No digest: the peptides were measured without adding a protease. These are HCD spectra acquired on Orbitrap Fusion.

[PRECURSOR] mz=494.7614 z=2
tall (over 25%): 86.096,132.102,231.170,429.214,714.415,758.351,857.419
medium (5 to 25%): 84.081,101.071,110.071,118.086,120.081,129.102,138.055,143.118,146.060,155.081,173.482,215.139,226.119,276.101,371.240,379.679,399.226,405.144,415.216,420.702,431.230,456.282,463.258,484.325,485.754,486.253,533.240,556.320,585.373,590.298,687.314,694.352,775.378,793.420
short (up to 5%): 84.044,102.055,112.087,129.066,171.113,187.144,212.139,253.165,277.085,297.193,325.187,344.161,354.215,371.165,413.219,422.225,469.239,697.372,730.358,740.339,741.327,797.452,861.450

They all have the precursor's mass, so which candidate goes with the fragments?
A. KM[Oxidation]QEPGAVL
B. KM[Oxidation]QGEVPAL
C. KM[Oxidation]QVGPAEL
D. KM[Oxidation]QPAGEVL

Chosen: A (KM[Oxidation]QEPGAVL).

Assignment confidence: 0.98
Peak labels:
Imm-E-H2O	84.044
Imm-K-NH3	84.081
Imm-L/I	86.096
Imm-Q	101.071
Imm-E	102.055
int. GA	129.066
y(1)	132.102
int. AV-CO	143.118
int. PG	155.081
int. AV	171.113
b(2)-CH4SO	212.139
int. PGA	226.119
y(2)	231.170
int. M[Oxidation]Q	276.101
int. PGAV	325.187
b(6)++	344.161
b(7)-NH3++	371.165
b(7)++	379.679
int. M[Oxidation]QE	405.144
b(8)-NH3++	420.702
b(8)++	429.214
y(5)	456.282
b(4)-CH4SO	469.239
precursor-H2O++	485.754
precursor-NH3++	486.253
b(4)	533.240
b(6)	687.314
b(7)-CH4SO	694.352
a(7)	730.358
b(7)-H2O	740.339
b(7)-NH3	741.327
b(7)	758.351
b(8)-CH4SO	793.420
b(8)	857.419